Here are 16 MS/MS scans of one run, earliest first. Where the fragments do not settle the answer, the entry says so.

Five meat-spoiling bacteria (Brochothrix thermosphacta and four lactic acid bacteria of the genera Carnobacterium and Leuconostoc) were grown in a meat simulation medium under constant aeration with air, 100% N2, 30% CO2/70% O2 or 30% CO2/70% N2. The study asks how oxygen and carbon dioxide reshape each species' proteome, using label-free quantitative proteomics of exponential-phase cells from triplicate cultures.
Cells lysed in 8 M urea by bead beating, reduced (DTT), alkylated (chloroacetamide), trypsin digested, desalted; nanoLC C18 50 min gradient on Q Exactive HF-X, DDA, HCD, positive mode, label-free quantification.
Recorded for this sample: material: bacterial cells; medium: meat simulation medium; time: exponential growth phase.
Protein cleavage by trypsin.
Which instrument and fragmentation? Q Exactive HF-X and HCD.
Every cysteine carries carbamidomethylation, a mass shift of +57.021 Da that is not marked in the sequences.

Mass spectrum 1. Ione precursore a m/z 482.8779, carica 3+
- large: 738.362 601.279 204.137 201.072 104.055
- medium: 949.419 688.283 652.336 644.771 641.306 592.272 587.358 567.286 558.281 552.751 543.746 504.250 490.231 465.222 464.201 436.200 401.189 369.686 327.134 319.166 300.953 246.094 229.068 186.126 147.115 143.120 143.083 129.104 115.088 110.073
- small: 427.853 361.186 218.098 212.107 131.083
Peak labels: {"104.055": "immonium M", "110.073": "immonium H", "644.771": "y11 2+", "949.419": "y8", "543.746": "y9 2+", "688.283": "y12 2+", "490.231": "y4", "131.083": "a2", "361.186": "y3"}
Possible sequences:
1. ASN(+0.98)SHAEMQEGER	35%
2. none of these	65%

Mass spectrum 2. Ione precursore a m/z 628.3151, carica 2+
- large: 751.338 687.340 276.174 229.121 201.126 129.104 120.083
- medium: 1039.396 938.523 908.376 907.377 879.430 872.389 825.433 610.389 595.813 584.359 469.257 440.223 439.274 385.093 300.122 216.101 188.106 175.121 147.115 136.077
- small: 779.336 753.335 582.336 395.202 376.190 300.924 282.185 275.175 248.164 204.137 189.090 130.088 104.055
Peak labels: {"129.104": "y1-H2O", "751.338": "y7", "120.083": "immonium F", "229.121": "b2", "687.340": "y7-CH4SO", "201.126": "a2", "595.813": "precursor-CH4SO 2+", "147.115": "y1", "440.223": "y8 2+", "879.430": "y8", "376.190": "b3", "104.055": "immonium M", "395.202": "y3", "248.164": "y2", "130.088": "y1-NH3"}
Possible sequences:
1. DLFKPSGDM(+15.99)TK as its M+1 isotope	99%
Cleavages seen: 6 of 10

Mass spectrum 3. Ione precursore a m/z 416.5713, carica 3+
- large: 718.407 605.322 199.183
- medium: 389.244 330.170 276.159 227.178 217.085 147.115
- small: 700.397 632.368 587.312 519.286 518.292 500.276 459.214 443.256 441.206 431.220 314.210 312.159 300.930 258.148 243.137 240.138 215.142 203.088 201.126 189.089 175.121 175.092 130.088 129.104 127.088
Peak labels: {"389.244": "y3", "276.159": "y2", "147.115": "y1", "258.148": "y2-H2O", "129.104": "y1-H2O", "130.088": "y1-NH3", "240.138": "b2-NH3", "431.220": "y8-NH3 2+"}
Possible sequences:
1. KQLN(+0.98)SSSLLEK	95%
Cleavages seen: 3 of 10

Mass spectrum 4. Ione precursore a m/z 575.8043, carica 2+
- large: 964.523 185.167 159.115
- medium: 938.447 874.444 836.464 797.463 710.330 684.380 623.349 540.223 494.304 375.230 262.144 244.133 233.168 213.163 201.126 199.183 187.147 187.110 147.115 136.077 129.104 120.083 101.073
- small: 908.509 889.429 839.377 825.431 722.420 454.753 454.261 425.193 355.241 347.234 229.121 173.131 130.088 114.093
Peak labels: {"185.167": "a2", "213.163": "b2", "147.115": "y1", "129.104": "y1-H2O", "938.447": "y8", "540.223": "y4", "710.330": "y6", "874.444": "y8-CH4SO", "839.377": "y7", "130.088": "y1-NH3", "425.193": "y3"}
Possible sequences:
1. VIVEGIN(+0.98)MM(+15.99)K	50%
2. VIVEGIN(+0.98)M(+15.99)MK	50%
The doubt is over which residue is modified.

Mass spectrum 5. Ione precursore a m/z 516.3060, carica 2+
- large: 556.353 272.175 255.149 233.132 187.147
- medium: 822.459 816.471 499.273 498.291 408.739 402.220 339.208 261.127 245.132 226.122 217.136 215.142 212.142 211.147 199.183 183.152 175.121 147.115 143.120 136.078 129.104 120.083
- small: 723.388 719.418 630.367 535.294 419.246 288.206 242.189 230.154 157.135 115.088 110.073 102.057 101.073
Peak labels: {"187.147": "a2", "556.353": "y5", "816.471": "y7", "215.142": "b2", "408.739": "y7 2+", "129.104": "y1-H2O", "136.078": "immonium Y", "147.115": "y1", "339.208": "PQI internal", "719.418": "y6", "101.073": "immonium Q", "230.154": "y4 2+"}
Possible sequences:
1. TLPYPQIAK as its M+1 isotope	99%
Cleavages seen: 5 of 8

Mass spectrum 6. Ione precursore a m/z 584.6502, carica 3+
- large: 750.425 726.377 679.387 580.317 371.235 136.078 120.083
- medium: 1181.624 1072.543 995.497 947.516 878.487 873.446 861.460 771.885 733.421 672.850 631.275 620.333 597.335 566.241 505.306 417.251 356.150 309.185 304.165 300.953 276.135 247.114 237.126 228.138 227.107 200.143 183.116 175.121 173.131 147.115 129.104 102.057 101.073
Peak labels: {"120.083": "immonium F", "580.317": "y4", "750.425": "y6", "726.377": "b6", "679.387": "y5", "371.235": "b3", "136.078": "immonium Y", "175.121": "y1", "417.251": "y3", "356.150": "PEE internal", "101.073": "immonium Q", "878.487": "y7", "873.446": "b7", "227.107": "PE internal", "304.165": "y2", "861.460": "y7-NH3", "1072.543": "b9", "597.335": "b5", "102.057": "immonium E"}
Possible sequences:
1. KEIPEEFQAVYLER as its M+1 isotope	99%
Cleavages seen: 10 of 13

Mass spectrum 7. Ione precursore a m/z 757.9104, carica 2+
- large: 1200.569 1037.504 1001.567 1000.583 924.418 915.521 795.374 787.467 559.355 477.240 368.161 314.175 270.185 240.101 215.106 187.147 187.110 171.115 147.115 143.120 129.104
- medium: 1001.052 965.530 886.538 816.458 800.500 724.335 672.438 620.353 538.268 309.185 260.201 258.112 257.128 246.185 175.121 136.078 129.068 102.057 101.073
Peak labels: {"787.467": "y7", "240.101": "b2-H2O", "147.115": "y1", "129.104": "y1-H2O", "368.161": "b3-H2O", "1000.583": "y9", "559.355": "y5", "672.438": "y6", "258.112": "b2", "886.538": "y8", "101.073": "immonium Q", "260.201": "y2", "102.057": "a1"}
Possible sequences:
1. EQQQNVDLGEIIK as its M+1 isotope	90%
Cleavages seen: 8 of 12

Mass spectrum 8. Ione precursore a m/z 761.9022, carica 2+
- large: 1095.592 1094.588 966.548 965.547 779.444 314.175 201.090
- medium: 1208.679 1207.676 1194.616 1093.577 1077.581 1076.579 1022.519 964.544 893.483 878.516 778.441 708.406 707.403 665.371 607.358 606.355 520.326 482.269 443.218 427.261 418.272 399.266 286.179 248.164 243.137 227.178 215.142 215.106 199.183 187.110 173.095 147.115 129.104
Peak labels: {"1095.592": "y9 iso2", "1094.588": "y9 iso1", "1093.577": "y9", "187.110": "a2", "1022.519": "y8", "215.106": "b2", "147.115": "y1", "1194.616": "y10", "665.371": "y5", "482.269": "b5-H2O", "893.483": "y7", "129.104": "y1-H2O"}
Possible sequences:
1. VDITAEEVYQNLK as its M+1 isotope	90%
Cleavages seen: 7 of 12

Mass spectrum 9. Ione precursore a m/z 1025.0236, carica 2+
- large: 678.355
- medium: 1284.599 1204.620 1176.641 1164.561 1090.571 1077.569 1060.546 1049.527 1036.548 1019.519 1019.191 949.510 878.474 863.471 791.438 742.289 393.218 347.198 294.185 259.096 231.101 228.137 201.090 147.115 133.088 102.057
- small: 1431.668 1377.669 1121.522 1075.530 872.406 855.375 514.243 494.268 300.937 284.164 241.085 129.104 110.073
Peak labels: {"678.355": "y6", "228.137": "b2", "1077.569": "y10", "1176.641": "y11", "949.510": "y9", "201.090": "AE internal", "878.474": "y8", "102.057": "immonium E", "1060.546": "y10-NH3", "742.289": "b7-NH3", "147.115": "y1", "347.198": "y3", "791.438": "y7", "129.104": "y1-H2O", "855.375": "b8-NH3", "494.268": "y4", "872.406": "b8"}
Possible sequences:
1. INMNDGNLVQASIPSFAEK as its M+1 isotope	99%
Cleavages seen: 10 of 18

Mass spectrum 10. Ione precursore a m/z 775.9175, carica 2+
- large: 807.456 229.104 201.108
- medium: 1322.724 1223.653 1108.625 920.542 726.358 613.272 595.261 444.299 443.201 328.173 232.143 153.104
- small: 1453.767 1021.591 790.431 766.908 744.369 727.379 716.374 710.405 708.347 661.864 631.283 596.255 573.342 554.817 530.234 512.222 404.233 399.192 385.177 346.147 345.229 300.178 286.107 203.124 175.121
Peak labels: {"807.456": "y7", "229.104": "b2", "201.108": "a2", "443.201": "b4", "328.173": "b3", "1223.653": "y11", "613.272": "b6-H2O", "1322.724": "y12", "1108.625": "y10", "920.542": "y8", "232.143": "y2", "444.299": "y4", "726.358": "b7-H2O", "1021.591": "y9", "345.229": "y3", "631.283": "b6", "661.864": "y12 2+", "404.233": "y7 2+", "530.234": "b5", "573.342": "y5", "710.405": "y6", "175.121": "y1", "744.369": "b7", "554.817": "y10 2+", "716.374": "a7", "346.147": "MVD internal", "766.908": "precursor-H2O 2+", "512.222": "b5-H2O", "790.431": "y7-NH3", "300.178": "a3", "1453.767": "y13"}
Possible sequences:
1. PMVDSTIPHEVIGR	99%
Cleavages seen: 13 of 13

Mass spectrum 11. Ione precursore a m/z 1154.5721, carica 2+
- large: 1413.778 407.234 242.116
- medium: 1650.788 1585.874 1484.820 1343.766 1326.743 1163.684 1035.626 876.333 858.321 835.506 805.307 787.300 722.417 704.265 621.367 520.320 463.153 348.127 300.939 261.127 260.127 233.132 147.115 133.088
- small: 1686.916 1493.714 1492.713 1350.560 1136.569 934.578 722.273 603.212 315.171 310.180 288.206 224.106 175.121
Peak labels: {"407.234": "y3", "1413.778": "y12", "242.116": "b3-H2O", "835.506": "y7", "722.417": "y6", "1484.820": "y13", "520.320": "y4", "1326.743": "y11", "1163.684": "y10", "621.367": "y5", "1035.626": "y9", "1585.874": "y14", "261.127": "PY internal", "147.115": "y1", "463.153": "TMDD internal", "348.127": "TMD internal", "233.132": "PY-CO internal", "260.127": "b3", "704.265": "b7-H2O", "805.307": "b8-H2O", "934.578": "y8", "310.180": "y2", "722.273": "b7", "1686.916": "y15", "603.212": "b6-H2O"}
Possible sequences:
1. GTTMDDTTASYQTVLTTLPYK as its M+1 isotope	99%
Cleavages seen: 16 of 20

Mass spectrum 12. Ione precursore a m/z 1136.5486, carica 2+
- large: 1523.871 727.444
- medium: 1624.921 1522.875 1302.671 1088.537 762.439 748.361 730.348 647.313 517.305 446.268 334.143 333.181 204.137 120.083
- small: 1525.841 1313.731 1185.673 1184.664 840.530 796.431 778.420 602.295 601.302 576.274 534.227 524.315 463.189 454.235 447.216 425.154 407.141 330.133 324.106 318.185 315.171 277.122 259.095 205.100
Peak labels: {"1302.671": "y11", "1088.537": "y9", "425.154": "b3", "324.106": "b2", "407.141": "b3-H2O"}
Possible sequences:
1. YCTIASCITLDVEQDDLVR as its M+1 isotope	80%
2. none of these	20%

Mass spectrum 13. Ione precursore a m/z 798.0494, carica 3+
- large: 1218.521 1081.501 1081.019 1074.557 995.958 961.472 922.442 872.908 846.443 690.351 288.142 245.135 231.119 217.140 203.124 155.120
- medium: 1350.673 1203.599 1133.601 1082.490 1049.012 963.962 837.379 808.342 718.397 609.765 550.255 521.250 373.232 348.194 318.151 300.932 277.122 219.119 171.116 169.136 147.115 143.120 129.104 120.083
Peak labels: {"203.124": "a2", "288.142": "b3", "872.908": "y15 2+", "995.958": "y17 2+", "922.442": "y16 2+", "1081.019": "y19 2+", "231.119": "b2", "1218.521": "y10", "318.151": "GIM(+15.99) internal", "143.120": "GI-CO internal", "348.194": "y3", "1049.012": "y19-CH4SO 2+", "963.962": "y17-CH4SO 2+", "171.116": "GI internal", "609.765": "y10 2+", "147.115": "y1", "129.104": "y1-H2O", "837.379": "y14 2+", "550.255": "y5", "808.342": "y7"}
Possible sequences:
1. VMGIM(+15.99)VAENLVHCIEESDNSK as its M+1 isotope	99%
Cleavages seen: 11 of 20

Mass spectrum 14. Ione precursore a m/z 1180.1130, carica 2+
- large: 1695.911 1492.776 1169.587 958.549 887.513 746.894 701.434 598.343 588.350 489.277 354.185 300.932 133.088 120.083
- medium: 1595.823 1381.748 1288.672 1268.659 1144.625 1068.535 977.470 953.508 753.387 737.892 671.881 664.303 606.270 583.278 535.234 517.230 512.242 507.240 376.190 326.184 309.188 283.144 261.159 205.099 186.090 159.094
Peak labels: {"120.083": "immonium F", "1169.587": "y11", "583.278": "y5", "1268.659": "y12", "953.508": "y9", "1068.535": "y10", "376.190": "LDF internal", "1381.748": "y13", "753.387": "y7", "512.242": "y4", "517.230": "b5", "664.303": "b6", "1595.823": "y15", "977.470": "b9"}
Possible sequences:
1. SSNLDFVDVLVTN(+0.98)SIGIAYDSK as its M+1 isotope	85%
2. none of these	15%
Cleavages seen: 11 of 21

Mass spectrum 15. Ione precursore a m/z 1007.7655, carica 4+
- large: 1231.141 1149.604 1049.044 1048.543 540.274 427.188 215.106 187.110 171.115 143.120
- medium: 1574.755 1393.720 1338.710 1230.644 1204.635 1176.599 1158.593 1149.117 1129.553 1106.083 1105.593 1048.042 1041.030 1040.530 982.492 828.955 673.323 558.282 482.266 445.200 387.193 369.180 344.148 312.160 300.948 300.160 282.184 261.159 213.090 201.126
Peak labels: {"171.115": "b2", "143.120": "a2", "1149.604": "y21-NH3 2+", "1204.635": "y11", "828.955": "y15 2+", "369.180": "b4-H2O", "387.193": "b4", "1149.117": "y21-H2O 2+", "300.160": "b3", "261.159": "y2", "1176.599": "y32 3+", "482.266": "b5-H2O"}
Possible sequences:
1. AVESLGEEEAQVFDAHLMVLSDPELIGSIESNIKDNK as its M+1 isotope	55%
2. none of these	45%

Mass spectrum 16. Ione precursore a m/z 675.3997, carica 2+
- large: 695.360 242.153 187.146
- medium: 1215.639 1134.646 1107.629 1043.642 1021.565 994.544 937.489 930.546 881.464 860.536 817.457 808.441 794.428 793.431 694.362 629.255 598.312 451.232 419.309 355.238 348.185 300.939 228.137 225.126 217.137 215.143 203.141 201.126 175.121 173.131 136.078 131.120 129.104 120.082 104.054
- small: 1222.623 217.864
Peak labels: {"242.153": "b2", "355.238": "b3", "120.082": "immonium F", "1107.629": "y9", "881.464": "y7", "175.121": "y1", "104.054": "immonium M", "1043.642": "y9-CH4SO", "930.546": "y8-CH4SO", "225.126": "b2-NH3", "994.544": "y8"}
Possible sequences:
1. IQLILDIFAM(+15.99)R as its M+1 isotope	70%
2. none of these	30%